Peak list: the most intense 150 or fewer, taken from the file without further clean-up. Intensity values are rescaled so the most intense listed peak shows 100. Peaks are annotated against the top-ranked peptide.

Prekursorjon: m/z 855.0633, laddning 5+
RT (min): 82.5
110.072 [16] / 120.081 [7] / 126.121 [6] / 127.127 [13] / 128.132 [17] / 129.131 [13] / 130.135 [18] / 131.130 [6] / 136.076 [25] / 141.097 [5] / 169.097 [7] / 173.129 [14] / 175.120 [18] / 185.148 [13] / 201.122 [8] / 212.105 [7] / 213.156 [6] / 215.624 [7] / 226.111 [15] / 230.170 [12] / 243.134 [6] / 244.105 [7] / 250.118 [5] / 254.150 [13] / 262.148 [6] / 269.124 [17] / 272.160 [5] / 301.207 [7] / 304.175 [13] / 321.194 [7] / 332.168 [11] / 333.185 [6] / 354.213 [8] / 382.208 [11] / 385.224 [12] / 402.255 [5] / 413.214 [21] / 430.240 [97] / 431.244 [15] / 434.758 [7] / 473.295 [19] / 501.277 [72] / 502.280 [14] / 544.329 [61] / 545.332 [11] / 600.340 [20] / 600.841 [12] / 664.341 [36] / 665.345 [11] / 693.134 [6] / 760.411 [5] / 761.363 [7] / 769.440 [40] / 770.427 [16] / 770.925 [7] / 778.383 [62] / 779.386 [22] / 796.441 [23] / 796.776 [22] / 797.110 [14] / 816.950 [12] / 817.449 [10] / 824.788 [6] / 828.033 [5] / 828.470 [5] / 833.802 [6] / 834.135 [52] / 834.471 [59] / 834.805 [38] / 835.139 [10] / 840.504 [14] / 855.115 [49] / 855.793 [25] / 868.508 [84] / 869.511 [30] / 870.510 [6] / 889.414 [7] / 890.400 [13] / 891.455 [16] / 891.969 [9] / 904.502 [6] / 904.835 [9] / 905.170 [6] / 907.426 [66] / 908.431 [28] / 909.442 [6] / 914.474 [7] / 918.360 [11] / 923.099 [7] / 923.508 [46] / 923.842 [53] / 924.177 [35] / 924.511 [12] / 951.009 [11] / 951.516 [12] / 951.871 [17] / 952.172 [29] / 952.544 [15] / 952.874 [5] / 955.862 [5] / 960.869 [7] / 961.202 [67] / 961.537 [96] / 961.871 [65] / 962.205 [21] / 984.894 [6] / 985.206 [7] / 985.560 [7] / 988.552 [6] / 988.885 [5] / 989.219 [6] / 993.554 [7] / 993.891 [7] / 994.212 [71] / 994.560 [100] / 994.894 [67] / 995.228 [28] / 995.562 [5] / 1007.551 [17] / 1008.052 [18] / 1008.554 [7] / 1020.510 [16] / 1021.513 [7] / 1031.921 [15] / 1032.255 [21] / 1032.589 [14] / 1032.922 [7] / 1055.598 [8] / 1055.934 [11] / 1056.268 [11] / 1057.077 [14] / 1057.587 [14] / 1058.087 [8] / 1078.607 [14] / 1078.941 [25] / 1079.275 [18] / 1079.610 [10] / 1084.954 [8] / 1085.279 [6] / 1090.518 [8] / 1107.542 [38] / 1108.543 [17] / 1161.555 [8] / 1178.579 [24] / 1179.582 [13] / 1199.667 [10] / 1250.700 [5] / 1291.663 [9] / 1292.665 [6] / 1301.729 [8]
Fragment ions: y1 at 175.120 | y2 at 262.148 | y3 at 333.185 | y4 at 430.240 | y4^2+ at 215.624 | y5 at 501.277 | y6 at 664.341 | y7 at 778.383 | y8 at 907.426 | y9 at 1020.510 | y10 at 1107.542 | y11 at 1178.579 | y12 at 1291.663 | b1 at 301.207 | b2 at 402.255 | b3 at 473.295 | b4 at 544.329 | b7 at 769.440 | b8 at 868.508 | b11 at 1199.667 | b11^2+ at 600.340 | b19^3+ at 796.441 | b20^2+ at 1250.700 | b20^3+ at 834.135 | b22^3+ at 904.502 | b23^3+ at 923.508 | b24^3+ at 961.202 | b26^3+ at 1031.921 | b27^3+ at 1055.598 | y4-NH3 at 413.214 | y7-NH3 at 761.363 | y8-H2O at 889.414 | y8-NH3 at 890.400 | y10-NH3 at 1090.518 | y11-NH3 at 1161.555 | a8 at 840.504 | internal AP at 169.097 | internal SL-CO at 173.129 | internal SL at 201.122 | internal PN at 212.105 | internal LV at 213.156 | internal LE at 243.134 | internal GVP at 254.150 | internal PNG at 269.124 | internal IAS at 272.160 | internal PPH at 332.168 | internal LPNG at 382.208 | internal VPPH at 431.244 | H immonium at 110.072 | F immonium at 120.081 | Y immonium at 136.076 | intact tag at 230.170 | reporter ion at 126.121 | reporter ion at 127.127 | reporter ion at 128.132 | reporter ion at 129.131 | reporter ion at 130.135 | y5 isotope at 502.280 | b4 isotope at 545.332 | b11^2+ isotope at 600.841 | y6 isotope at 665.345 | y7 isotope at 779.386 | b19^3+ isotope at 796.776 | b19^3+ 2nd isotope at 797.110 | b20^3+ isotope at 834.471 | b20^3+ 2nd isotope at 834.805 | b20^3+ 3rd isotope at 835.139 | b8 isotope at 869.511 | b8 2nd isotope at 870.510 | b22^3+ isotope at 904.835 | b22^3+ 2nd isotope at 905.170 | y8 isotope at 908.431 | y8 2nd isotope at 909.442 | b23^3+ isotope at 923.842 | b23^3+ 2nd isotope at 924.177 | b23^3+ 3rd isotope at 924.511 | b24^3+ isotope at 961.537 | b24^3+ 2nd isotope at 961.871 | b24^3+ 3rd isotope at 962.205 | y9 isotope at 1021.513 | b26^3+ isotope at 1032.255 | b26^3+ 2nd isotope at 1032.589 | b26^3+ 3rd isotope at 1032.922 | b27^3+ isotope at 1055.934 | b27^3+ 2nd isotope at 1056.268 | y10 isotope at 1108.543 | y11 isotope at 1179.582 | y12 isotope at 1292.665
Likeliest peptide: (tmt)-ATAAPAGVPPHPQDLEFTK(tmt)LPNGLVIASLENYAPASR 99%
Precursor mass error: -8.3 ppm | Share of listed intensity explained: 68% | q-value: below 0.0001 | Neutral mass: 4270.280 Da

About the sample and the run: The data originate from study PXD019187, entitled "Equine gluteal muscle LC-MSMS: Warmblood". The biological source of the sample is Equus caballus. Sample details: strain: Warmblood; material: gluteus medius muscle; mixed groups: myofibrillar myopathy and control horses in one TMT10 set; extract: RIPA buffer protein extract, tryptic peptides. Protease used: trypsin. Mass spectrometer: Q Exactive HF.